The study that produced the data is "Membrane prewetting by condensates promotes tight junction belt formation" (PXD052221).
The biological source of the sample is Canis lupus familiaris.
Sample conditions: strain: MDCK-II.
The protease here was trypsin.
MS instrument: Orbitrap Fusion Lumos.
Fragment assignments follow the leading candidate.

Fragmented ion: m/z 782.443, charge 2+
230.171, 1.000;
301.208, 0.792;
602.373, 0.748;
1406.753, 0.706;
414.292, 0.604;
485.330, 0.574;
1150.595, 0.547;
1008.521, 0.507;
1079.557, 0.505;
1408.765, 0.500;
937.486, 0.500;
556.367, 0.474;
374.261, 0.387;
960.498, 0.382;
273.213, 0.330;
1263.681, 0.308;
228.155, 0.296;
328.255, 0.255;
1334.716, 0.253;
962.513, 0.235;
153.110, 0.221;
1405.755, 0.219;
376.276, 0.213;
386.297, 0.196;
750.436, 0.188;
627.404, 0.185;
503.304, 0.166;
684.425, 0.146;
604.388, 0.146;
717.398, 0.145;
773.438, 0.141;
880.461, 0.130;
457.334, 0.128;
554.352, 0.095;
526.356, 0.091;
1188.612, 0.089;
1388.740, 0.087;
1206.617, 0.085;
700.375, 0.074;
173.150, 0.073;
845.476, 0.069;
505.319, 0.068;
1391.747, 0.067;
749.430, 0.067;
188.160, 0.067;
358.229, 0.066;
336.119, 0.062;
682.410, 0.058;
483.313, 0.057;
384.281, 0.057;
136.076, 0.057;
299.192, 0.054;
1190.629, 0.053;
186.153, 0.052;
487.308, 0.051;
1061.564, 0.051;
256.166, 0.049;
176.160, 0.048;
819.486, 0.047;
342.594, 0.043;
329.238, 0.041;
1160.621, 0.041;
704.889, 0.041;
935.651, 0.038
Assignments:
mz,ion
376.28,y1
604.39,y3
880.46,y5
1079.56,y7
1150.60,y8
1263.68,y9
301.21,b1
414.29,b2
485.33,b3
684.43,b5
960.50,b7
1188.61,b9
273.21,a1
386.30,a2
457.33,a3
1160.62,a9
773.44,parent-H2O^2
230.17,intact tag
Possible sequences:
#1 (+229.16)-AIAQAEM(+15.99)DLK(+229.16) (confidence 50%)
#2 (+229.16)-AIAAQEM(+15.99)DLK(+229.16) (confidence 45%)